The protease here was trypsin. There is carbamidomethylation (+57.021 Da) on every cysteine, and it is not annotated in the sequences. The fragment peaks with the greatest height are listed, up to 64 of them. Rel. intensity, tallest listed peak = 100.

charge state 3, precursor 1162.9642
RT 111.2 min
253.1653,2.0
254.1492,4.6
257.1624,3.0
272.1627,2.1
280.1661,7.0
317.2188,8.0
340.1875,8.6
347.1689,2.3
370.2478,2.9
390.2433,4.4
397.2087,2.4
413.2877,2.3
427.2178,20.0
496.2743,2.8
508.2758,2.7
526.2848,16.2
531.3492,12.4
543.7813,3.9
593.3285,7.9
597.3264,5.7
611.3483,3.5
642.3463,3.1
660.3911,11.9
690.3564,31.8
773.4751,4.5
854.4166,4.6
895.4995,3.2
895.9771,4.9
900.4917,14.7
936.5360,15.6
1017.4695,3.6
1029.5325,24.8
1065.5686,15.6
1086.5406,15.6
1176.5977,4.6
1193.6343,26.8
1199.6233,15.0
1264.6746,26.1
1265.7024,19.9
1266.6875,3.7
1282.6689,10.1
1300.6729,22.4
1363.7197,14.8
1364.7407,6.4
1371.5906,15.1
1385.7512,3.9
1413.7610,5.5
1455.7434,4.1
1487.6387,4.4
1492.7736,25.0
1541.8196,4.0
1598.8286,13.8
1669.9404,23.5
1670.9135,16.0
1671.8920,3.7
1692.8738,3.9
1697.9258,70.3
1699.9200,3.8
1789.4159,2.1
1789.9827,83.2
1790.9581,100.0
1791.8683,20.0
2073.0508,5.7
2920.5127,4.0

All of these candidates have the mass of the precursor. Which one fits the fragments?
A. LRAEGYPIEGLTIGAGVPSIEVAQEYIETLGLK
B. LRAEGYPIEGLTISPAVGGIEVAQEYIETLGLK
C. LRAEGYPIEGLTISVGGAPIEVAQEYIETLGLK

LRAEGYPIEGLTIGAGVPSIEVAQEYIETLGLK (A). Compare the matched b and y ions: 26 for A, 20 for B and 20 for C.

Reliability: high, 99%
Ions assigned:
253.1653 b_2-NH3
254.1492 internal GVP
317.2188 y_3
340.1875 internal PIE
397.2087 internal PIEG
427.2178 internal PSIE
526.2848 internal PSIEV
531.3492 y_5
543.7813 b_10^2+
597.3264 y_10^2+
642.3463 b_12-NH3^2+
660.3911 y_6
690.3564 b_6
773.4751 y_7
895.4995 y_16^2+
900.4917 b_8
936.5360 y_8
1029.5325 b_9
1065.5686 y_9
1086.5406 b_10
1176.5977 y_10-NH3
1193.6343 y_10
1199.6233 b_11
1264.6746 y_11
1282.6689 b_12-H2O
1300.6729 b_12
1363.7197 y_12
1413.7610 b_13
1492.7736 y_13
1541.8196 b_15
1598.8286 b_16
1670.9135 b_32^2+
1692.8738 y_15
1697.9258 b_17
1789.9827 y_16